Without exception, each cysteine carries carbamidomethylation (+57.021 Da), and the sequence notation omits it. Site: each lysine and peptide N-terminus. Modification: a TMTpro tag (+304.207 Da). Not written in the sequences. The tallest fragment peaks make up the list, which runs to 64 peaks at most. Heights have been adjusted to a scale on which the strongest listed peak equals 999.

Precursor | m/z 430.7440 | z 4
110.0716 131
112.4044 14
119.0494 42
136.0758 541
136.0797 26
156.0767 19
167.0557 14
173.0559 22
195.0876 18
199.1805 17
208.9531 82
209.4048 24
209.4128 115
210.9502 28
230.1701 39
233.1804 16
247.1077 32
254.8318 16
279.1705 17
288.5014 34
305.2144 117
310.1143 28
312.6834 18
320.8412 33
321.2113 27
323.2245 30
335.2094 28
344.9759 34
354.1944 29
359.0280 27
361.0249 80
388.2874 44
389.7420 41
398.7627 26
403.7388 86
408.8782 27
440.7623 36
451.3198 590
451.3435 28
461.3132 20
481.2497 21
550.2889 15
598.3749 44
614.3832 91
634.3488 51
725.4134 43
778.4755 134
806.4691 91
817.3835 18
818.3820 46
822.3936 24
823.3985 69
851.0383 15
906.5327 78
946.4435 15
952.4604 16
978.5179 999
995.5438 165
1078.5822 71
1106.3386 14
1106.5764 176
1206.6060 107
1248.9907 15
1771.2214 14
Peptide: RHAHGDQYK
Certainty: 99%
Elemental formula: C63[13C]14H120N20[15N]4O20; Calculated monoisotopic mass: 1718.9462 Da; Mass error: +0.4 ppm; Intensity explained: 67%; Bonds covered: 8 of 8; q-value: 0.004; Observed mass: 1718.947 Da
Interpreted peaks: 110.07 -> imm H; 136.08 -> imm Y; 173.06 -> internal GD; 195.09 -> internal HG; 288.50 -> b5+++; 305.21 -> tag ion; 310.11 -> internal HGD; 335.21 -> b3++; 403.74 -> b4++; 451.32 -> y1; 461.31 -> b1; 481.25 -> b6-NH3++; 598.37 -> b2; 614.38 -> y2; 725.41 -> y3-NH3; 778.48 -> a4; 806.47 -> b4; 978.52 -> b6; 1078.58 -> a7; 1106.58 -> b7

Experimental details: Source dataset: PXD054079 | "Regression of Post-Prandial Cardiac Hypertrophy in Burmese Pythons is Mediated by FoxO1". Organism(s): Python bivittatus. Conditions of this sample: material: heart ventricle tissue; mixed: pooled feeding timepoints (TMT multiplex). Enzyme used for proteolysis: trypsin. Data were collected on Q Exactive HF-X. The peak lists were processed by MaxQuant, which moves fragments of known charge to their 1+ m/z.